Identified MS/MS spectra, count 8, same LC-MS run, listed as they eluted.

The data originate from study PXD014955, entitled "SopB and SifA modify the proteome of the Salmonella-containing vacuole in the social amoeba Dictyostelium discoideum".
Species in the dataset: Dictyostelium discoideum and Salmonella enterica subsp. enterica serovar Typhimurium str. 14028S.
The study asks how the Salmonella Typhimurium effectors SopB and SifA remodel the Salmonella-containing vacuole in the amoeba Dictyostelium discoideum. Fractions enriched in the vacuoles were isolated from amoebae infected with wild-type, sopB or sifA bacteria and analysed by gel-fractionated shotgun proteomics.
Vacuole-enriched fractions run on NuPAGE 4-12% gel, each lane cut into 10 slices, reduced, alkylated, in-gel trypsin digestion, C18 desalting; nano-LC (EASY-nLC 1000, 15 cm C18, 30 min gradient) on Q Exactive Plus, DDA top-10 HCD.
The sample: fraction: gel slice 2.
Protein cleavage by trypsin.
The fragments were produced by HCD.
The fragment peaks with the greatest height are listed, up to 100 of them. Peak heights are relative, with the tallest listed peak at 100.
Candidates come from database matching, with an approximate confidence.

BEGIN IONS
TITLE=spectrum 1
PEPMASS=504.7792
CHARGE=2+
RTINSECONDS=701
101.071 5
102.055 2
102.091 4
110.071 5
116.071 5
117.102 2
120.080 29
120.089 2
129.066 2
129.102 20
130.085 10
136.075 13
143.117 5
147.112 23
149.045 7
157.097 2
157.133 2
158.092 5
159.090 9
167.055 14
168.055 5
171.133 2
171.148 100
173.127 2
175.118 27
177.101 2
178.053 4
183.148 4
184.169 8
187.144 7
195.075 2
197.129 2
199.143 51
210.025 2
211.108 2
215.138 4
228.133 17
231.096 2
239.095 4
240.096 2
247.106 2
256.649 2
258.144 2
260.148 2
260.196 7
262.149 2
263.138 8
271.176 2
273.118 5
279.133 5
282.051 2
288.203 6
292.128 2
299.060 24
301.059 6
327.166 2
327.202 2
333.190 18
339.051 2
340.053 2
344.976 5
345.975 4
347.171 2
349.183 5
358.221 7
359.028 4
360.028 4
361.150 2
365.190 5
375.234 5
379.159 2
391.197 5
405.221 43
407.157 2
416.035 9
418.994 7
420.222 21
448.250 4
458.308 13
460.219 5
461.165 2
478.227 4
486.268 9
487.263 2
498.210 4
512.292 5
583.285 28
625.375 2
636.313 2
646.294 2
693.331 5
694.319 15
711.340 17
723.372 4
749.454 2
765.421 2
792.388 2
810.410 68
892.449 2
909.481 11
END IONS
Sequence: VVVQYSWK
Probability correct: 99%
PTMs: none; Calculated mass: 1007.5440 Da; Explained intensity: 53%; Cleavages seen: 7 of 7; Measured neutral mass: 1007.544 Da
Ion assignments: {"171.148": "a2", "810.410": "y6", "199.143": "b2", "583.285": "y4", "147.112": "y1", "420.222": "y3", "129.102": "y1-H2O", "333.190": "y2", "711.340": "y5", "228.133": "int(VQ)", "694.319": "y5-NH3", "136.075": "Y immonium", "909.481": "y7", "130.085": "y1-NH3", "159.090": "W immonium", "693.331": "y5-H2O", "391.197": "int(VQY)", "101.071": "Q immonium", "478.227": "int(VQYS)", "292.128": "int(QY)", "327.202": "int(VVQ)", "347.171": "y5-H2O^2+", "892.449": "y7-NH3", "379.159": "int(QYS)", "361.150": "int(QYS-H2O)"}

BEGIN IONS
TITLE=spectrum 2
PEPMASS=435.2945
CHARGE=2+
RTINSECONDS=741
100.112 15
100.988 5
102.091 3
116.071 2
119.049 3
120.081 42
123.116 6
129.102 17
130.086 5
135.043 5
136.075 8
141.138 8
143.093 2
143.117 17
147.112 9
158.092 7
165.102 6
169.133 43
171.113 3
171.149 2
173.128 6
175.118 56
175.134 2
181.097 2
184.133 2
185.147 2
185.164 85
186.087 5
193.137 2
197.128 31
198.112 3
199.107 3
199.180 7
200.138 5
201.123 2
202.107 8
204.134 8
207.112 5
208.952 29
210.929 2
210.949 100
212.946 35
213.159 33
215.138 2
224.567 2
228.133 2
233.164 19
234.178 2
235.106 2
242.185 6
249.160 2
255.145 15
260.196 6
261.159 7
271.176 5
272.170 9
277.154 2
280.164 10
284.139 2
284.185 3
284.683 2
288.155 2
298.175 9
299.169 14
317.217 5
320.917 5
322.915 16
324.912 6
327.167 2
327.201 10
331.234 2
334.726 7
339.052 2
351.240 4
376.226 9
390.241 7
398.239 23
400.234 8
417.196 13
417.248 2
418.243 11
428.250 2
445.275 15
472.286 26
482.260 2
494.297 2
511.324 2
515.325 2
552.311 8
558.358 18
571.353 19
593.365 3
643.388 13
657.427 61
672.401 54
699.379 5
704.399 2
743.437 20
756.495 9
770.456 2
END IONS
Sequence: LVVINALK
Probability correct: 99%
PTMs: none; Calculated mass: 868.5746 Da; Explained intensity: 27%; Cleavages seen: 7 of 7; Measured neutral mass: 868.574 Da
Ion assignments: {"185.164": "a2", "657.427": "y6", "213.159": "b2", "398.239": "int(VINA)", "558.358": "y5", "129.102": "y1-H2O", "445.275": "y4", "299.169": "int(INA)", "327.201": "int(VIN)", "756.495": "y7", "147.112": "y1", "260.196": "y2", "242.185": "y2-H2O", "130.086": "y1-NH3", "593.365": "b6-NH3", "331.234": "y3", "428.250": "y4-NH3"}

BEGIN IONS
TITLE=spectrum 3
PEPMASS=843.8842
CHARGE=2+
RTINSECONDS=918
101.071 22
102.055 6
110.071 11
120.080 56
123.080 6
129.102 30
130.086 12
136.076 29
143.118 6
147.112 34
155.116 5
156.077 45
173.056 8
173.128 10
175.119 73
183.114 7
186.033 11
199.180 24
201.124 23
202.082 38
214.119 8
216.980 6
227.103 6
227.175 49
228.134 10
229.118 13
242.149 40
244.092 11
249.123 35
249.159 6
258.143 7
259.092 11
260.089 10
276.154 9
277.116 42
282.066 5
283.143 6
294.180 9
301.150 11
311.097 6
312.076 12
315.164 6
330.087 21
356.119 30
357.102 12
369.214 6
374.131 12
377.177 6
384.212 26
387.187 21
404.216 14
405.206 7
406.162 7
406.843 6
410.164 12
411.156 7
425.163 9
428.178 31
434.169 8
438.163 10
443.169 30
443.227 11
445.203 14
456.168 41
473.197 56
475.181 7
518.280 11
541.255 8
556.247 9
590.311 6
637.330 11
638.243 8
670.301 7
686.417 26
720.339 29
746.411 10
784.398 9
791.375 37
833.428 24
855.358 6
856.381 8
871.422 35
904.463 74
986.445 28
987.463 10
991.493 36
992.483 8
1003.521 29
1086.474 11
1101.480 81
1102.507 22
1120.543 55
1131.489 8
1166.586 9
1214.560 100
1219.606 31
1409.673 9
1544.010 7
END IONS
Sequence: GDSNVIDDSFSQQFK
Probability correct: 99%
PTMs: none; Calculated mass: 1685.7533 Da; Explained intensity: 33%; Cleavages seen: 11 of 14; Measured neutral mass: 1685.754 Da
Ion assignments: {"1214.560": "y10", "1101.480": "y9", "473.197": "b5", "120.080": "F immonium", "456.168": "b5-NH3", "871.422": "y7", "147.112": "y1", "129.102": "y1-H2O", "356.119": "b4-H2O", "986.445": "y8", "101.071": "Q immonium", "445.203": "a5", "357.102": "b4-NH3", "374.131": "b4", "130.086": "y1-NH3", "637.330": "y5", "301.150": "int(SNV)", "260.089": "b3", "294.180": "y2", "1409.673": "y12-H2O", "784.398": "y6", "173.056": "b2", "405.206": "y3-NH3"}

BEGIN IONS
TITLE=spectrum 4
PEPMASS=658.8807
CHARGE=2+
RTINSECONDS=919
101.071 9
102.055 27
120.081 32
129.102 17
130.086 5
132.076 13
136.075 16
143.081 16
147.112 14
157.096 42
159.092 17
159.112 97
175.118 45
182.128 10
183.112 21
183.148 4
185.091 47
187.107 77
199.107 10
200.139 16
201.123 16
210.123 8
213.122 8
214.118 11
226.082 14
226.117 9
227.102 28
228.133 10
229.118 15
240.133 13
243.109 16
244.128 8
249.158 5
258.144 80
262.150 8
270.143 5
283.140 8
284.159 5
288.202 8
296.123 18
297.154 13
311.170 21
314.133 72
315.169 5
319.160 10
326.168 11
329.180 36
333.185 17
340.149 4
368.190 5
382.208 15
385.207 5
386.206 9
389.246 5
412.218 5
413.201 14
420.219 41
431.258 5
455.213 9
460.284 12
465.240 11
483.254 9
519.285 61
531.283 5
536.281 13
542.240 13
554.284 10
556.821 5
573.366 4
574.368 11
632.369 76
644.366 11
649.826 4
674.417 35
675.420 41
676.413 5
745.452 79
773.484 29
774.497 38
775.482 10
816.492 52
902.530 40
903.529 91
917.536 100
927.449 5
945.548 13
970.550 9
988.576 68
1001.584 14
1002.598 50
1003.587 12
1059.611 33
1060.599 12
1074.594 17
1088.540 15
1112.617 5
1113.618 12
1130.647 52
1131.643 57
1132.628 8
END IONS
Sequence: SVAAATALLVSASR
Probability correct: 99%
PTMs: none; Calculated mass: 1315.7460 Da; Explained intensity: 49%; Cleavages seen: 12 of 13; Measured neutral mass: 1315.747 Da
Ion assignments: {"917.536": "y9", "159.112": "a2", "258.144": "b3", "745.452": "y7", "187.107": "b2", "632.369": "y6", "988.576": "y10", "519.285": "y5", "1131.643": "y12 M+1", "816.492": "y8", "1130.647": "y12", "175.118": "y1", "420.219": "y4", "329.180": "b4", "1059.611": "y11", "311.170": "b4-H2O", "333.185": "y3", "143.081": "int(AA)", "382.208": "b5-H2O", "240.133": "b3-H2O", "1113.618": "y12-NH3", "214.118": "int(AAA)", "554.284": "b7-H2O", "483.254": "b6-H2O", "226.117": "int(AAT-H2O)", "262.150": "y2", "244.128": "int(AAT)", "556.821": "y12-H2O^2+"}

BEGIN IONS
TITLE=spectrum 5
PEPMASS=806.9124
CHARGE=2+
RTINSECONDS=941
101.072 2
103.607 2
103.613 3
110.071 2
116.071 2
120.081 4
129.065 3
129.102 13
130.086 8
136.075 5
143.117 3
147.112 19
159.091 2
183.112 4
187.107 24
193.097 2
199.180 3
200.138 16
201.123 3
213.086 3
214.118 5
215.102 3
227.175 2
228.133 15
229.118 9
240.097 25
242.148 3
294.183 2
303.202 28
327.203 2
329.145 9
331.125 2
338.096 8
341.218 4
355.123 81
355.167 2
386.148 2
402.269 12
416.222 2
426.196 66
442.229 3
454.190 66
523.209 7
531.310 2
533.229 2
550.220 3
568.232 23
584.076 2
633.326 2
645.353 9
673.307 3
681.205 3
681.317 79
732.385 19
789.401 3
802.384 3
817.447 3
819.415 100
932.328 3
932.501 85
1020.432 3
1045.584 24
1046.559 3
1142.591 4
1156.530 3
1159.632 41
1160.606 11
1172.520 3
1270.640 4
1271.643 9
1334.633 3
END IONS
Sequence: (pyro)-QQDVNIISSNEVGVK
Probability correct: 99%
PTMs: cyclisation to pyroglutamate on the N-terminus; Calculated mass: 1611.8104 Da; Explained intensity: 88%; Cleavages seen: 12 of 14; Measured neutral mass: 1611.810 Da
Ion assignments: {"819.415": "y8", "932.501": "y9", "355.123": "b3", "681.317": "b6", "426.196": "a4", "454.190": "b4", "1159.632": "y11", "303.202": "y3", "240.097": "b2", "187.107": "int(DV-CO)", "1045.584": "y10", "568.232": "b5", "732.385": "y7", "147.112": "y1", "200.138": "int(NI-CO)", "228.133": "int(NI)", "129.102": "y1-H2O", "402.269": "y4", "329.145": "int(DVN)", "229.118": "int(EV)", "645.353": "y6", "130.086": "y1-NH3", "338.096": "b3-NH3", "214.118": "int(VN)", "341.218": "int(NII)", "1142.591": "y11-NH3", "183.112": "int(IS-H2O)", "215.102": "int(DV)", "201.123": "int(IS)", "199.180": "int(II-CO)", "550.220": "b5-H2O", "802.384": "y8-NH3", "442.229": "int(DVNI)", "327.203": "int(VNI)", "101.072": "Q immonium", "531.310": "y5", "227.175": "int(II)", "331.125": "int(SNE)"}

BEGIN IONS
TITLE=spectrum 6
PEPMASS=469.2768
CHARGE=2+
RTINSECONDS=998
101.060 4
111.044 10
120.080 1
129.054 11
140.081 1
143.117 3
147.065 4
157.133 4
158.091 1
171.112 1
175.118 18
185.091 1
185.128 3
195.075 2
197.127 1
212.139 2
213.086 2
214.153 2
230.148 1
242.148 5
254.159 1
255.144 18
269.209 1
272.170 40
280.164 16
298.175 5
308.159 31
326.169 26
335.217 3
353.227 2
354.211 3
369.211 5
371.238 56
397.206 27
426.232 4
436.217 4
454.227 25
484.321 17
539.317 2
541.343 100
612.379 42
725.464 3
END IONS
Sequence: (pyro)-QTLAGIVPR
Probability correct: 99%
PTMs: cyclisation to pyroglutamate on the N-terminus; Calculated mass: 936.5393 Da; Explained intensity: 89%; Cleavages seen: 7 of 8; Measured neutral mass: 936.539 Da
Ion assignments: {"541.343": "y5", "371.238": "y3", "612.379": "y6", "272.170": "y2", "308.159": "b3-H2O", "397.206": "b4", "326.169": "b3", "454.227": "b5", "255.144": "y2-NH3", "175.118": "y1", "484.321": "y4", "298.175": "a3", "369.211": "a4", "242.148": "int(LAG)", "426.232": "a5", "436.217": "b5-H2O", "157.133": "int(LA-CO)", "143.117": "int(GI-CO)", "185.128": "int(LA)", "725.464": "y7", "354.211": "y3-NH3", "213.086": "b2", "195.075": "b2-H2O", "353.227": "y3-H2O", "254.159": "y2-H2O", "171.112": "int(GI)", "158.091": "y1-NH3", "185.091": "a2", "197.127": "int(VP)"}

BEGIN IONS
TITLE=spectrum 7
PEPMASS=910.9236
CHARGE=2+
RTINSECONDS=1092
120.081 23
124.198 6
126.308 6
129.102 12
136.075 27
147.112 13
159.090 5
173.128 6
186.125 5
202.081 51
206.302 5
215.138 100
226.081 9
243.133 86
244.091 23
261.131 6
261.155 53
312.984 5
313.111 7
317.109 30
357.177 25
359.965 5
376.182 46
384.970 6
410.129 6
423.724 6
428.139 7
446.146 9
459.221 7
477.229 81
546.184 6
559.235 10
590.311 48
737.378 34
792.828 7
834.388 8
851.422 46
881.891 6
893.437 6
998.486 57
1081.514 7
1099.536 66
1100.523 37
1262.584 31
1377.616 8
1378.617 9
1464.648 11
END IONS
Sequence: IENSDYTFNFLTDGGK
Probability correct: 99%
PTMs: none; Calculated mass: 1819.8265 Da; Explained intensity: 87%; Cleavages seen: 13 of 15; Measured neutral mass: 1819.833 Da
Ion assignments: {"215.138": "a2", "243.133": "b2", "477.229": "y5", "1099.536": "y10", "998.486": "y9", "261.155": "y3", "202.081": "int(NS)", "590.311": "y6", "376.182": "y4", "851.422": "y8", "737.378": "y7", "1262.584": "y11", "317.109": "int(NSD)", "136.075": "Y immonium", "357.177": "b3", "244.091": "int(EN)", "120.081": "F immonium", "147.112": "y1", "129.102": "y1-H2O", "1464.648": "y13", "559.235": "b5", "446.146": "int(ENSD)", "226.081": "int(EN-H2O)", "1378.617": "y12 M+1", "834.388": "y8-NH3", "1377.616": "y12", "459.221": "y5-H2O", "1081.514": "y10-H2O"}

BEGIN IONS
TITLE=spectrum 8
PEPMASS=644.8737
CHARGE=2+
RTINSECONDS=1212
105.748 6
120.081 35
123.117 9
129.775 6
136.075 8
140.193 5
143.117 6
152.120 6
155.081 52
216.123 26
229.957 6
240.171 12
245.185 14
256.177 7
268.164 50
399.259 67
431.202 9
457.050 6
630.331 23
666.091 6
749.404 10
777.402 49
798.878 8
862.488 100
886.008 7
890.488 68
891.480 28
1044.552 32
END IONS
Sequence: RVPYNFIPGLI
Probability correct: 99%
PTMs: none; Calculated mass: 1287.7339 Da; Explained intensity: 78%; Cleavages seen: 5 of 10; Measured neutral mass: 1287.733 Da
Ion assignments: {"862.488": "a7", "890.488": "b7", "399.259": "y4", "155.081": "int(PG)", "268.164": "int(IPG)", "777.402": "b6", "120.081": "F immonium", "1044.552": "b9", "630.331": "b5", "245.185": "y2", "749.404": "a6", "136.075": "Y immonium", "256.177": "b2"}